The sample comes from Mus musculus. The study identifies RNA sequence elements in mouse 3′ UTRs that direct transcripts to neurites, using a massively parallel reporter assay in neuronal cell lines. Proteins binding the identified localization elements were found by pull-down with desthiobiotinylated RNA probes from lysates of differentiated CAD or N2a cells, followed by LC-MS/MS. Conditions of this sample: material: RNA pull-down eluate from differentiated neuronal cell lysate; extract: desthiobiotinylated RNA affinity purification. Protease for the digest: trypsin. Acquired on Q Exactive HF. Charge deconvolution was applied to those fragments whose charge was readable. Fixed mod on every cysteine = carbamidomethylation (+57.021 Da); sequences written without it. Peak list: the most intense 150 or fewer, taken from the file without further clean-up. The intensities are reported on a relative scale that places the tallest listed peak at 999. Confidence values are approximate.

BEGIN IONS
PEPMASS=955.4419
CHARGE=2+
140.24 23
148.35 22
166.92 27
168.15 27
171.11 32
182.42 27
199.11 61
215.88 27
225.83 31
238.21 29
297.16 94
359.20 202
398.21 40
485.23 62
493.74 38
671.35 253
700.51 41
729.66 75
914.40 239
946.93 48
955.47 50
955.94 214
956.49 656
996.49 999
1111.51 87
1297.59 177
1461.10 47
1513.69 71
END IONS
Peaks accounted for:
- 171.11: a2
- 199.11: b2
- 297.16: internal-PAQ
- 359.20: y3
- 398.21: b4
- 485.23: b5
- 671.35: y6
- 914.40: b9
- 946.93: parent-17(2+)
- 996.49: y9
- 1111.51: y10
- 1297.59: y11
Proposed peptides:
* TPAQSGAWDPNNPNTPSR (90%)
Modifications: none
Error: -1.2 ppm
Intensity explained: 62%
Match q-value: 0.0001
Source protein: Transcription elongation factor SPT5 (Supt5h, O55201)
Protein positions: 808-825
Observed mass: 1908.869 Da